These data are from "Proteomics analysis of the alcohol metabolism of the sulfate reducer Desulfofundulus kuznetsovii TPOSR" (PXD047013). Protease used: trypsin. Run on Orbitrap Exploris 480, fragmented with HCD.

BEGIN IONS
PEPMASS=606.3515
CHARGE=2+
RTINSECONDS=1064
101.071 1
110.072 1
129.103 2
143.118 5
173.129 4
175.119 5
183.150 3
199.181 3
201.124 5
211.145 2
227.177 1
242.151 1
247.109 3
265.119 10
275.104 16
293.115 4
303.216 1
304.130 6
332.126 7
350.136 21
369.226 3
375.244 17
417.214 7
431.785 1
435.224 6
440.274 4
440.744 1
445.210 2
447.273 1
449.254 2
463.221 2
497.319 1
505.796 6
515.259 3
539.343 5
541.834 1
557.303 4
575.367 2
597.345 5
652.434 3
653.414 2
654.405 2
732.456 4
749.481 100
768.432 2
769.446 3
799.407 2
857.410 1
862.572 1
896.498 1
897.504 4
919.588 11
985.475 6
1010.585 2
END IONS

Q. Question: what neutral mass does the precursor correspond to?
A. The value is 1210.688 Da, the product of (m/z − 1.00728) and 2.

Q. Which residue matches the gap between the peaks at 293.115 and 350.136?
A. A difference of 57.021 is observed; it matches glycine (G), residue mass 57.021.

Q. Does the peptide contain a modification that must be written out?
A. Modifications to report: none.

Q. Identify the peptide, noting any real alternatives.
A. EYGIPIVHKR, 99%

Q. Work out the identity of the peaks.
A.
y(6)	749.481
b(3)	350.136
y(6)++	375.244
b(2)-H2O	275.104
y(8)	919.588
a(2)	265.119
b(3)-H2O	332.126
a(4)	435.224
p-H2O++	597.345
y(4)	539.343
y(1)	175.119
y(3)	440.274
b(2)	293.115
y(6)-NH3	732.456
internal-IP-CO	183.150
y(5)	652.434
internal-PIVHK	575.367
internal-IP	211.145
b(4)	463.221
b(4)-H2O	445.210
y(2)	303.216
y(9)++	541.834
y(7)++	431.785
internal-PIVH	447.273
y(7)	862.572
imm H	110.072
Likely also present: SIIQDGVKPPR (2+), giving b(2) 201.124, y(3) 369.226, y(4) 497.319, y(6) 653.414, y(8) 896.498